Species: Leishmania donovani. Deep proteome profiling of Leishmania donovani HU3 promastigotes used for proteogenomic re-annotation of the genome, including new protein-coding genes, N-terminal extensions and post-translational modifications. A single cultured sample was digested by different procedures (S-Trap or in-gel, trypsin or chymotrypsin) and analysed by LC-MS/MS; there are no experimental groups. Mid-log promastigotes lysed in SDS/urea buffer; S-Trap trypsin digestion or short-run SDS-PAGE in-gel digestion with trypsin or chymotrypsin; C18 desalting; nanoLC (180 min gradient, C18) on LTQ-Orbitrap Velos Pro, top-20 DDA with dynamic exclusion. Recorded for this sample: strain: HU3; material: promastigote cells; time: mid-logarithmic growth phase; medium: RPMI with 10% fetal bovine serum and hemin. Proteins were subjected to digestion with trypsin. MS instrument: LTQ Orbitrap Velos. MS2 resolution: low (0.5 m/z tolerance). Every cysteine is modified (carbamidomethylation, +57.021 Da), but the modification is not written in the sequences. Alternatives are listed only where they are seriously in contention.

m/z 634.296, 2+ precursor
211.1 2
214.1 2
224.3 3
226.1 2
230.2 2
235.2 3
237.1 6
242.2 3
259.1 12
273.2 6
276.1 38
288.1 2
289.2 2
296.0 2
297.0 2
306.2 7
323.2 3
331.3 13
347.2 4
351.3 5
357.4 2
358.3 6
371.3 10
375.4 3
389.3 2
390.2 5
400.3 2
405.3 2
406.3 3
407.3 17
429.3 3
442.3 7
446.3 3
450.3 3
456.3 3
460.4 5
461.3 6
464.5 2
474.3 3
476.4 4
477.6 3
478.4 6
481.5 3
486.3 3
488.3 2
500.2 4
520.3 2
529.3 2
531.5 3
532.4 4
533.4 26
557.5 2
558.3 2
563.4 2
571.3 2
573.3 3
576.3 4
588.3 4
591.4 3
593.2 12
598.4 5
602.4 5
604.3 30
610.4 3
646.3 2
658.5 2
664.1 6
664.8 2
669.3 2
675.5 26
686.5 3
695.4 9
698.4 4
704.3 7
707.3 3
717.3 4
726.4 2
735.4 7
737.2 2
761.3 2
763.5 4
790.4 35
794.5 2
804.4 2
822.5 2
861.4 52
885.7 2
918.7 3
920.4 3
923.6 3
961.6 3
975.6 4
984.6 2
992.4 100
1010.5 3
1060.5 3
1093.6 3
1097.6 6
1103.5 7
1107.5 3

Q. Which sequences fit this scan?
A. FQMADAASDGVR
Certainty: 99%

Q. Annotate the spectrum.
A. 992.4 is y10, 861.4 is y9, 276.1 is b2, 790.4 is y8, 604.3 is y6, 675.5 is y7, 533.4 is y5, 407.3 is b3, 331.3 is y3, 259.1 is b2-NH3, 593.2 is b5, 735.4 is b7, 1103.5 is y11-NH3, 461.3 is b4-NH3, 390.2 is b3-NH3, 717.3 is b7-H2O, 576.3 is b5-NH3, 450.3 is a4, 446.3 is y4, 920.4 is b9-NH3, 429.3 is y4-NH3, 822.5 is b8, 389.3 is b3-H2O, 804.4 is b8-H2O, 646.3 is b6-H2O